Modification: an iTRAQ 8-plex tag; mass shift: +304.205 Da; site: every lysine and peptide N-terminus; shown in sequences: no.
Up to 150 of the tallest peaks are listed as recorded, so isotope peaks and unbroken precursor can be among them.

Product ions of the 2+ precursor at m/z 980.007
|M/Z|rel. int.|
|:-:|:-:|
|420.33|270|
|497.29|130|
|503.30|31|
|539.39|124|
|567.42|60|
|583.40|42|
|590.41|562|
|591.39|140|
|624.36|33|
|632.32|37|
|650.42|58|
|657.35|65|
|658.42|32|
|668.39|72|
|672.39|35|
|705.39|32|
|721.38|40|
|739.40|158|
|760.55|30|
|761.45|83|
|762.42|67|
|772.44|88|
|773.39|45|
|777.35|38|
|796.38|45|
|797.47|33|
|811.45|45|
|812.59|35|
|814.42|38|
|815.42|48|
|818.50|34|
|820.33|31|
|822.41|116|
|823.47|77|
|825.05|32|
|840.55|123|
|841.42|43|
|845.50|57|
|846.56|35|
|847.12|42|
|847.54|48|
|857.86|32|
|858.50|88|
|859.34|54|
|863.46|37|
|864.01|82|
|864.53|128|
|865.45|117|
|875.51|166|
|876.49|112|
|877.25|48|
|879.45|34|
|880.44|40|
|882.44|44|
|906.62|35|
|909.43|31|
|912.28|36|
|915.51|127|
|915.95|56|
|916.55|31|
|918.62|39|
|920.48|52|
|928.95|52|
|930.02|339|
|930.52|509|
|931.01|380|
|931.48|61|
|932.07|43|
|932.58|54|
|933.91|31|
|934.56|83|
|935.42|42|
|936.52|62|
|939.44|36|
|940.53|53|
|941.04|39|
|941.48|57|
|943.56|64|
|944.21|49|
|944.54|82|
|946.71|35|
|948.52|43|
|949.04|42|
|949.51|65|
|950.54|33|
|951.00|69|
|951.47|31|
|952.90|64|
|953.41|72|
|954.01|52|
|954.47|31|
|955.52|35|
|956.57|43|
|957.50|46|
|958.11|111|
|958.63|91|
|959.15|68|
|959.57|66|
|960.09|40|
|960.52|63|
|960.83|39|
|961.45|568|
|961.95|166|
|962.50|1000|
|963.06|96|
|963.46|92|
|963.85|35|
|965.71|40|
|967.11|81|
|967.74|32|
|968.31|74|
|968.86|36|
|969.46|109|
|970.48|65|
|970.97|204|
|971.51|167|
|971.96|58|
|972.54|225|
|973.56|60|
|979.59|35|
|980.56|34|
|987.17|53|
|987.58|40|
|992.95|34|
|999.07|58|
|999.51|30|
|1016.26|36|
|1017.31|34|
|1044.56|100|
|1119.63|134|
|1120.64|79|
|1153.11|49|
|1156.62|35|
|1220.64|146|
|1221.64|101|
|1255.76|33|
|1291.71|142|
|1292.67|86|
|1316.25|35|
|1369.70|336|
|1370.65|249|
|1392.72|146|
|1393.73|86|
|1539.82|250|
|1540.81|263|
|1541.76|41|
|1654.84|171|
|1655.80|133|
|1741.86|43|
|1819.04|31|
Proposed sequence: DFTATFGPLDSLNTR
Estimated confidence: almost certain, 99%
Modified residues: only the fixed ones; Cleavages seen: 11 of 14; From protein: Pyruvate carboxylase, mitochondrial (PC, P11498); Location: 1022-1036; Species: Homo sapiens; Precursor neutral mass: 1957.999 Da
Ion assignments: 420.33 is b1; 503.30 is y4; 539.39 is a2; 567.42 is b2; 590.41 is y5; 591.39 is y5 iso1; 650.42 is b3-H2O; 668.39 is b3; 705.39 is y6; 721.38 is b4-H2O; 739.40 is b4; 761.45 is y14-H2O²⁺; 818.50 is y7; 822.41 is b5-H2O; 840.55 is b5; 841.42 is b5 iso1; 915.51 is y8; 955.52 is y9-NH3; 969.46 is b6-H2O; 970.48 is b6-H2O iso1; 970.97 is precursor-H2O²⁺; 972.54 is y9; 973.56 is y9 iso1; 987.58 is b6; 1044.56 is b7; 1119.63 is y10; 1120.64 is y10 iso1; 1220.64 is y11; 1221.64 is y11 iso1; 1291.71 is y12; 1292.67 is y12 iso1; 1369.70 is b10; 1370.65 is b10 iso1; 1392.72 is y13; 1393.73 is y13 iso1; 1539.82 is y14; 1540.81 is y14 iso1

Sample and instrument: Material from Homo sapiens was analysed. Experimental condition: material: brain frontal lobe extract; clinical group: non-dementia postmortem; extract: streptavidin affinity capture eluate with biotinylated somatostatin peptide baits; mixed baits: SST28, SST14, SST14Δ7–10 control. Enzyme used for proteolysis: trypsin. Data were collected with CID fragmentation on Orbitrap Fusion ETD. Fragments were measured at unit resolution, so match them within 0.5 m/z.